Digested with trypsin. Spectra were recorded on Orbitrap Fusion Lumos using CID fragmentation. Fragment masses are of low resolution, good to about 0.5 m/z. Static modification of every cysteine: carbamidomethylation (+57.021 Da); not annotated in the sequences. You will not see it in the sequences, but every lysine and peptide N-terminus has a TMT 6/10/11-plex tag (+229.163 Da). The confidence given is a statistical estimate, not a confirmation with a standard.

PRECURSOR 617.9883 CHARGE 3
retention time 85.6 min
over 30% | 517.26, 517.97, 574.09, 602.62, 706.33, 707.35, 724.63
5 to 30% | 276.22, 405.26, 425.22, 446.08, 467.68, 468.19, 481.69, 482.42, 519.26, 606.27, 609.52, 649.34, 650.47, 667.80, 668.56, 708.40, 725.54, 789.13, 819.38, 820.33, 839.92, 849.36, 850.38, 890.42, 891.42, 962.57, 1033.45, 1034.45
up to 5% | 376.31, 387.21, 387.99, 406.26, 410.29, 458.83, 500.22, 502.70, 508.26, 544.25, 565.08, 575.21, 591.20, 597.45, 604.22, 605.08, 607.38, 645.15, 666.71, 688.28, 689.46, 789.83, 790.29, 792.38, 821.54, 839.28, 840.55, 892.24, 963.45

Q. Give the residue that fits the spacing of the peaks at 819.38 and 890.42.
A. The spacing of 71.04 matches alanine (A), whose residue mass is 71.04.

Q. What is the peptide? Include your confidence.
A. ANETM(ox)GIALGMIETR, probability 0.99

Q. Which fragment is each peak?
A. y2 = 276.22; y3 = 405.26; y3 isotope = 406.26; y7++ = 410.29; b7++ = 481.69; y4-H2O = 500.22; b8++ = 517.26; b3 = 544.25; b9++ = 574.09; b10++ = 602.62; y5 = 649.34; y5 isotope = 650.47; b11++ = 667.80; y6-H2O = 688.28; y6 = 706.33; y6 isotope = 707.35; b12++ = 724.63; b13++ = 789.13; b5 = 792.38; y7 = 819.38; y7 isotope = 820.33; b6 = 849.36; b6 isotope = 850.38; y8 = 890.42; b7 = 962.57; b8 = 1033.45